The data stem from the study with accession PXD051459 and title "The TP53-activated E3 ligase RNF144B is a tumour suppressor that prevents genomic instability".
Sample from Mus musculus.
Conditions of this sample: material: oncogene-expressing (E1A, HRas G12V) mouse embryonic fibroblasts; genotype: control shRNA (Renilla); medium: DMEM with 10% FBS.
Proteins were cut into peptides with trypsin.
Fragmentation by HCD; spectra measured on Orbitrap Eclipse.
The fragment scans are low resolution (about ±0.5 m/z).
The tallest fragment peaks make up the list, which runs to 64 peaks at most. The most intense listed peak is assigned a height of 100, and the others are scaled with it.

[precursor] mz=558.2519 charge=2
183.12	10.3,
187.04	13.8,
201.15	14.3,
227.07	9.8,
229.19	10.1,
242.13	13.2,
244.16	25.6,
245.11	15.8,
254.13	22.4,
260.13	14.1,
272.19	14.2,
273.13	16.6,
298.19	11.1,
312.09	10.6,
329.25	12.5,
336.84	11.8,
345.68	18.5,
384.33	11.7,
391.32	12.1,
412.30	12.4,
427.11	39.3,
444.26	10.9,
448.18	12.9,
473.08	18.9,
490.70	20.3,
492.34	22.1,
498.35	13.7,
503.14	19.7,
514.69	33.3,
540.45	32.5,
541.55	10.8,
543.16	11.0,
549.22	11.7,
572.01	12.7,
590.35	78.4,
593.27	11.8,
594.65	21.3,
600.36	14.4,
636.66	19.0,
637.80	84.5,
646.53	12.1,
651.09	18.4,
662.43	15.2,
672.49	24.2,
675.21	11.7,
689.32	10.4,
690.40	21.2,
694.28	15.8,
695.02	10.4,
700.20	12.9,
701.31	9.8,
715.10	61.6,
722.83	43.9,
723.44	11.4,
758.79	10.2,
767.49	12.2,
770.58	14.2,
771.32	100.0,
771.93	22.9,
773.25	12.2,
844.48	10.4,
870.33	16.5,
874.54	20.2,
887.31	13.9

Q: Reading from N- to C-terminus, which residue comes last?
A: Arginine, R.

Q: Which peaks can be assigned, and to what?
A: 272.19 -> y2 +PR, 329.25 -> y3 +G, 503.14 -> y5 +SS, 590.35 -> y6 +S, 689.32 -> y7 +V, 183.12 -> b2 +[-17.0265]-QA, 312.09 -> b3 +E, 427.11 -> b4 +D, 700.20 -> b7 +VSS, 844.48 -> b9 +SG, 254.13 -> y2-18, 549.22 -> prec-18^2

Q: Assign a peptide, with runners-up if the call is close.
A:
1) [-17.0265]-QAEDVSSSGPR - high

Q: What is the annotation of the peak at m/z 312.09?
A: The peak at m/z 312.09 belongs to b3, i.e. the first 3 residues (QAE), charge 1+.

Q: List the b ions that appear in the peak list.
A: b2, b3, b4, b7 and b9.

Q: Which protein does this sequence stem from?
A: FK506-binding protein 15 (Fkbp15, Q6P9Q6), residues 1120 to 1130.